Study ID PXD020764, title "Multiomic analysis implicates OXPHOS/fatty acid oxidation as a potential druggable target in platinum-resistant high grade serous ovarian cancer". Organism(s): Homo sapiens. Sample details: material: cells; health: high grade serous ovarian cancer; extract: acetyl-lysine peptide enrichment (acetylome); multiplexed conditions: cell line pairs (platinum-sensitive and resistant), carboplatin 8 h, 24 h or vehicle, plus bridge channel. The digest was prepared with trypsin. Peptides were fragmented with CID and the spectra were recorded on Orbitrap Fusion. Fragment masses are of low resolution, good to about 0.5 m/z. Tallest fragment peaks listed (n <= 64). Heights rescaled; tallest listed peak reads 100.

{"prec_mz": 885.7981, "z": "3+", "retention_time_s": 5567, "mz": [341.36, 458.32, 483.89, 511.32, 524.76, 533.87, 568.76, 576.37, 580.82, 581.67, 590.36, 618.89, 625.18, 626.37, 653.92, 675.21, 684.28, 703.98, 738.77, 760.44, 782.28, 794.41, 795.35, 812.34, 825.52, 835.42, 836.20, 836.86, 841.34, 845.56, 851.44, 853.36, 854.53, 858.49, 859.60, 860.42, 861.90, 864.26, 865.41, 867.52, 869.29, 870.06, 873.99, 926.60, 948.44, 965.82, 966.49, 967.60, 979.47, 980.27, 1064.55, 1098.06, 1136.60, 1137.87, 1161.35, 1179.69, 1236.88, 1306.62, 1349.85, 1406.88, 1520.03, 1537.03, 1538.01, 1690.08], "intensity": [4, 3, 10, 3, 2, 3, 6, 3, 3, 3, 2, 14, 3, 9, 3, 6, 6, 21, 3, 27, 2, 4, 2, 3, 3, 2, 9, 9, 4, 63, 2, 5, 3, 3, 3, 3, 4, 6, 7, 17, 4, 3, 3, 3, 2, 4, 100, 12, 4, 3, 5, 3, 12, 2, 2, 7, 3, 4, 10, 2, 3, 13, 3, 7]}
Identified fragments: 458.32 -> b2, 483.89 -> y9^2, 618.89 -> b11^2, 626.37 -> b4, 653.92 -> y12^2, 684.28 -> y6, 703.98 -> b13^2, 760.44 -> b14^2, 812.34 -> y7, 836.86 -> b15-H2O^2 or b15-NH3^2, 845.56 -> b15^2, 851.44 -> y8-H2O, 865.41 -> b7, 869.29 -> y8, 948.44 -> y9-H2O, 966.49 -> y9, 967.60 -> y9 isotope, 979.47 -> b8, 1136.60 -> y10, 1179.69 -> b10, 1306.62 -> y12, 1349.85 -> b12, 1406.88 -> b13, 1520.03 -> b14, 1690.08 -> b15
Top hit: [+229.1629]-VEPAPAANSLGLGLK[+42.0106]PGQSM[+15.9949]MGSR (uncertain, 50%); alternatively [+229.1629]-VEPAPAANSLGLGLK[+42.0106]PGQSMM[+15.9949]GSR (uncertain, 45%)
Too few site-determining ions to place the modification firmly.
Protein: Histone-lysine N-methyltransferase 2D (KMT2D, O14686) | Organism: Homo sapiens